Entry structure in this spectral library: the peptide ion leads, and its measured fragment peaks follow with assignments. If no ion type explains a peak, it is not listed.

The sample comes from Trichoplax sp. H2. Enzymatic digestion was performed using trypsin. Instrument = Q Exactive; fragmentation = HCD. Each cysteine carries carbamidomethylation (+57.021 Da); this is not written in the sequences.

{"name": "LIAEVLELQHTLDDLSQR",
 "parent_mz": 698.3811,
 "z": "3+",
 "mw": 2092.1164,
 "ms2": [[173.091, 50, "AE-CO internal"], [175.118, 67, "y1"], [185.127, 33, "IA internal"], [185.164, 50, "VL-CO internal"], [199.179, 1000, "a2"], [201.086, 159, "AE internal"], [201.122, 45, "LS internal"], [213.159, 48, "VL internal"], [215.138, 44, "TL internal"], [227.174, 348, "b2"], [229.117, 77, "EV internal"], [243.132, 118, "LE internal"], [298.211, 85, "b3"], [300.154, 174, "AEV internal"], [314.169, 64, "IAE internal"], [342.201, 75, "EVL internal"], [356.216, 35, "LEL internal"], [390.207, 64, "y3"], [413.236, 82, "IAEV internal"], [427.253, 46, "b4"], [503.291, 166, "y4"], [526.320, 43, "b5"], [533.766, 41, "y9-H2O++"], [542.768, 63, "y9++"], [597.795, 35, "y10-H2O++"], [598.291, 37, "y10-NH3++"], [618.317, 161, "y5"], [663.343, 46, "y11++"], [718.852, 46, "y12-H2O++"], [727.859, 71, "y12++"], [733.341, 95, "y6"], [775.396, 33, "y13-H2O++"], [784.402, 169, "y13++"], [833.938, 134, "y14++"], [846.424, 86, "y7"], [889.456, 52, "y15-H2O++"], [898.455, 83, "y15++"], [924.977, 65, "y16-H2O++"], [933.976, 577, "y16++"], [947.473, 214, "y8"], [1066.521, 36, "y9-H2O"], [1084.534, 231, "y9"], [1195.566, 37, "y10-NH3"], [1212.590, 114, "y10"], [1325.678, 59, "y11"], [1454.703, 36, "y12"]]}
Confidence in the match: near certain, 99%

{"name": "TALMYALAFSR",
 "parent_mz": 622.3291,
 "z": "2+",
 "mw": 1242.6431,
 "ms2": [[86.097, 1000, "imm(L/I)"], [120.081, 209, "imm(F)"], [136.075, 160, "imm(Y)"], [145.097, 23, "a2"], [173.092, 83, "b2"], [175.119, 181, "y1"], [286.175, 27, "b3"], [664.372, 25, "y6"], [827.435, 29, "y7"]]}
Confidence in the match: very likely, 95%

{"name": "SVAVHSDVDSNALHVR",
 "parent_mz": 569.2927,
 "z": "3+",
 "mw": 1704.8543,
 "ms2": [[86.097, 928, "imm(L/I)"], [87.056, 258, "imm(N)"], [88.040, 33, "imm(D)"], [110.071, 601, "imm(H)"], [143.118, 145, "VA-CO internal"], [159.113, 1000, "a2"], [171.112, 38, "VA internal"], [175.119, 373, "y1"], [187.107, 458, "b2"], [202.083, 35, "SN internal"], [203.066, 37, "SD internal"], [206.126, 102, "y3++"], [225.098, 53, "HS internal"], [237.133, 37, "VH internal"], [258.144, 350, "b3"], [262.667, 54, "y4++"], [274.186, 177, "y2"], [298.186, 37, "y5++"], [411.245, 411, "y3"], [494.269, 33, "b5"], [524.328, 266, "y4"], [595.367, 119, "y5"], [666.324, 110, "y12-H2O++"], [675.328, 242, "y12++"], [760.384, 37, "y14++"], [760.879, 48, "y14++ isotope"], [796.445, 95, "y7"], [911.467, 48, "y8"]]}
Confidence in the match: near certain, 99%

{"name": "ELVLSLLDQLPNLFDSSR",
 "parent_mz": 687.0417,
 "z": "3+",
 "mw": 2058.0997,
 "ms2": [[173.127, 64, "LS-CO internal"], [175.118, 62, "y1"], [185.164, 23, "LV-CO internal"], [199.179, 26, "LL-CO internal"], [201.123, 94, "LS internal"], [212.102, 212, "PN internal"], [213.159, 16, "LV internal"], [215.138, 235, "a2"], [225.122, 59, "b2-H2O"], [227.174, 28, "LL internal"], [229.117, 75, "LD internal"], [243.132, 254, "b2"], [244.091, 148, "DQ internal"], [262.149, 21, "y2"], [314.205, 51, "a3"], [324.189, 124, "b3-H2O"], [325.185, 105, "LPN internal"], [342.201, 153, "b3"], [349.181, 238, "y3"], [357.175, 93, "LDQ internal"], [429.232, 58, "SLLD internal"], [437.272, 51, "b4-H2O"], [455.284, 29, "b4"], [459.718, 18, "y8-NH3++"], [464.208, 156, "y4"], [468.230, 245, "y8++"], [524.304, 121, "b5-H2O"], [542.317, 68, "b5"], [611.273, 222, "y5"], [637.391, 130, "b6-H2O"], [655.401, 77, "b6"], [724.357, 114, "y6"], [768.487, 24, "b7"], [821.371, 43, "y7-NH3"], [838.399, 111, "y7"], [883.515, 16, "b8"], [917.446, 21, "y8-H2O"], [918.427, 58, "y8-NH3"], [935.451, 1000, "y8"], [1048.537, 66, "y9"], [1291.625, 22, "y11"]]}
Confidence in the match: near certain, 99%